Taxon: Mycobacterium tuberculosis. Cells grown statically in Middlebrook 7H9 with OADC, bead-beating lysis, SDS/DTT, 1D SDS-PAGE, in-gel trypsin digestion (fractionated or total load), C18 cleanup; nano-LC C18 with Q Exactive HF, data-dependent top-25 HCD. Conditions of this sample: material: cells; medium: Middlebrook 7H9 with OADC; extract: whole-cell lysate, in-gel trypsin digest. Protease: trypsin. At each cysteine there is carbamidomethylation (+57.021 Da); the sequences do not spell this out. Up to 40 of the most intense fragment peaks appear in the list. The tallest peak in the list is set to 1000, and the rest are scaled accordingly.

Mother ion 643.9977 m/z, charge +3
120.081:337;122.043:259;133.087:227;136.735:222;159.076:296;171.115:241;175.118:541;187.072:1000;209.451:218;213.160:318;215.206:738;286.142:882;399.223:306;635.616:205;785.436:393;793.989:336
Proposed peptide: DAVLMVVGCLGSGRWPGR (confidence 90%)
Mods: only the fixed ones; Precursor mass error: -0.0 ppm; Cleavages seen: 5 of 17; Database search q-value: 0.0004; From protein: Universal stress protein Rv2623 (Rv2623, P9WFD7); Residues whose order the peaks leave open: D1-A2, M5-G8, C9-G17
Matched peaks: a2 at 159.076 | y1 at 175.118 | b2 at 187.072 | VL internal at 213.160 | b3 at 286.142 | b4 at 399.223 | b8 at 785.436